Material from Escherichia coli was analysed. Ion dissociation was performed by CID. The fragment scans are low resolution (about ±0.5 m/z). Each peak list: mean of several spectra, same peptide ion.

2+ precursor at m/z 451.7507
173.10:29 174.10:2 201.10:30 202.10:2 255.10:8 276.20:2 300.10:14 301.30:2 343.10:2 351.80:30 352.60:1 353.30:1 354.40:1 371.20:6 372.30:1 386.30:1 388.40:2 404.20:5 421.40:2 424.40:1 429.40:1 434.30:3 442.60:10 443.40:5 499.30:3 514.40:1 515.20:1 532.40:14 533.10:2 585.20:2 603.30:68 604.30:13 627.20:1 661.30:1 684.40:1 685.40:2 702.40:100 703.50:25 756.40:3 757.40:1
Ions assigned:
- 404.20: y3 +QEK
- 532.40: y4 +Q
- 603.30: y5 +A
- 702.40: y6 +V
- 351.80: y6 2+
- 201.10: b2 +SL
- 300.10: b3 +V
- 371.20: b4 +A
- 499.30: b5 +Q
- 756.40: b7 +QE
- 685.40: y6-NH3
- 173.10: a2
- 442.60: parent-H2O 2+
- 372.30: b4 13C
- 604.30: y5 13C
- 703.50: y6 13C
- 757.40: b7 13C
Interpretation: SLVAQQEK
Estimated confidence: 0.99
Also possible: -
Modifications: none
Theoretical neutral mass: 901.4869 Da
Share of listed intensity explained: 89%
Backbone bonds with an ion: 5 of 7
Organism: Escherichia coli
Order not shown by the fragments: S1-L2, Q6-E7